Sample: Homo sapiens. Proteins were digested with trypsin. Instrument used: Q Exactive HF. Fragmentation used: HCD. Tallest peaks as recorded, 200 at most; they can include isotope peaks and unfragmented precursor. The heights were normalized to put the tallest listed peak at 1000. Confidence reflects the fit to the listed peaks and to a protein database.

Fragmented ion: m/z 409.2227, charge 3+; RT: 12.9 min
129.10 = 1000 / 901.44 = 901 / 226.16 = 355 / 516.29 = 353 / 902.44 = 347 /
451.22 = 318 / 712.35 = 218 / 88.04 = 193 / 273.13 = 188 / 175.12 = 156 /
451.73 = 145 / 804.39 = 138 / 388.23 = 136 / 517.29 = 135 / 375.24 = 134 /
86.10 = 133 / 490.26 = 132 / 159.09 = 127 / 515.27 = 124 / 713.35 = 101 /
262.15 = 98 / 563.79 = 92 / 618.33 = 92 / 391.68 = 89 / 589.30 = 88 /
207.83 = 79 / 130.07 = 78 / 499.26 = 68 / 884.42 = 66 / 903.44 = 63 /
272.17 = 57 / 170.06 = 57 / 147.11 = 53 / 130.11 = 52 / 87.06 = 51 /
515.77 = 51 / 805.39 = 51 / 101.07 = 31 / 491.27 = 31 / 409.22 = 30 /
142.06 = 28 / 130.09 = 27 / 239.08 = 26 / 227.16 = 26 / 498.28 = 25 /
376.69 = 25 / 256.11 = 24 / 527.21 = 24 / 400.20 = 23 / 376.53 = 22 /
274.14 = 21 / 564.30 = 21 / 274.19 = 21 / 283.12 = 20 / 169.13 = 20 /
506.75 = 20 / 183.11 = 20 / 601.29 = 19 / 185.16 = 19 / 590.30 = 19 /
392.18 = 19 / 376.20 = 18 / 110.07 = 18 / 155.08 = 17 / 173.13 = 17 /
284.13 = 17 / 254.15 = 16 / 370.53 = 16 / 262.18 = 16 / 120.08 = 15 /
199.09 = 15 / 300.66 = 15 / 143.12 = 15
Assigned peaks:
mz,ion
86.10,imm(L/I)
88.04,imm(D)
101.07,imm(Q)
169.13,a2+
175.12,y1+
262.15,y2+
300.66,y5-H2O++
375.24,y3+
376.20,y10+++
376.53,y10+++ 13C
409.22,prec+++
451.22,y8++
451.73,y8++ 13C
490.26,y4+
491.27,y4+ 13C
506.75,y9-NH3++
515.27,y9++
515.77,y9++ 13C
527.21,internal-PGEQD
563.79,y10++
564.30,y10++ 13C
601.29,y5-NH3+
618.33,y5+
804.39,y7+
805.39,y7+ 13C
884.42,y8-NH3+
901.44,y8+
902.44,y8+ 13C
903.44,y8+ 13C2
Possible sequences: {"VPKPGEQDLSR": "99%"}
Molecular formula: C52H88N16O18 | Calculated mass: 1224.6463 Da | Precursor mass error: +0.0 ppm | Bonds covered: 9 of 10 | Protein: Protein kintoun (DNAAF2, Q9NVR5) | Protein's organism: Homo sapiens | Observed mass: 1224.646 Da